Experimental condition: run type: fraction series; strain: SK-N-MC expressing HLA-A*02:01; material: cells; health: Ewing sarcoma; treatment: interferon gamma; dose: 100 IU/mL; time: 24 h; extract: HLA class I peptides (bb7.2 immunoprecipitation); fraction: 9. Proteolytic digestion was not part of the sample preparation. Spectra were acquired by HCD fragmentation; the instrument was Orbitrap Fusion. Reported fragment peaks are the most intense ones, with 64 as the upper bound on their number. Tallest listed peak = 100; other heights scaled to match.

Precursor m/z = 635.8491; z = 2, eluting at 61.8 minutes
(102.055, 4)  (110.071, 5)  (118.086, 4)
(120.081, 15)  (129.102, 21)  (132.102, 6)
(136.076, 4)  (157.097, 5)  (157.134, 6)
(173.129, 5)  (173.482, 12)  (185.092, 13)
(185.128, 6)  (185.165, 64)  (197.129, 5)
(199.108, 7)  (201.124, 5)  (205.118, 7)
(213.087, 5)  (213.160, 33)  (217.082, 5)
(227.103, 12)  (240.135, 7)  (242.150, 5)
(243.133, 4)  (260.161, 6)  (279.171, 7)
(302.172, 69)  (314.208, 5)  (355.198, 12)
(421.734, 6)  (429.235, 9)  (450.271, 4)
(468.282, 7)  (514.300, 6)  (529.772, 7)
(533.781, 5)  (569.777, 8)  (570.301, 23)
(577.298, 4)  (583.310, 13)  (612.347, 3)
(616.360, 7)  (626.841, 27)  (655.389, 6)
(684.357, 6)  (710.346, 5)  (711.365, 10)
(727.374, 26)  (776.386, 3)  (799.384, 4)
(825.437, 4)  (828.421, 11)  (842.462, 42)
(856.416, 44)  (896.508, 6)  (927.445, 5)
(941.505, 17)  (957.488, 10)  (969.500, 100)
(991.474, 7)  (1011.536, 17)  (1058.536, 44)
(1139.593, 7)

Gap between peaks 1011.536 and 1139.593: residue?
The gap amounts to 128.057; the matching residue is glutamine (Q) at residue mass 128.059.

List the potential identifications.
1. VITDPEKLDQI (99%)

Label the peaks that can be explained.
102.06 -> immonium E, 132.10 -> y1, 185.17 -> a2, 213.16 -> b2, 242.15 -> y2-H2O, 243.13 -> y2-NH3, 260.16 -> y2, 314.21 -> b3, 355.20 -> int(PEK), 421.73 -> y7++, 429.24 -> b4, 468.28 -> int(PEKL), 529.77 -> y9++, 570.30 -> b10++, 583.31 -> int(PEKLD), 616.36 -> y5, 626.84 -> prec-H2O++, 711.37 -> int(PEKLDQ), 825.44 -> y7-NH3, 842.46 -> y7, 896.51 -> b8, 957.49 -> y8, 1011.54 -> b9, 1058.54 -> y9, 1139.59 -> b10

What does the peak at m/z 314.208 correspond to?
The signal at m/z 314.208 corresponds to b3, namely the first 3 residues (VIT), charge 1+.

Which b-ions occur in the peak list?
b2, b3, b4, b8, b9 and b10.

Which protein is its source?
T-complex protein 1 subunit alpha (TCP1, P17987), residues 253 to 263.

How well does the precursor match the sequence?
The m/z should be 635.8481 in theory, so the error is +1.6 ppm.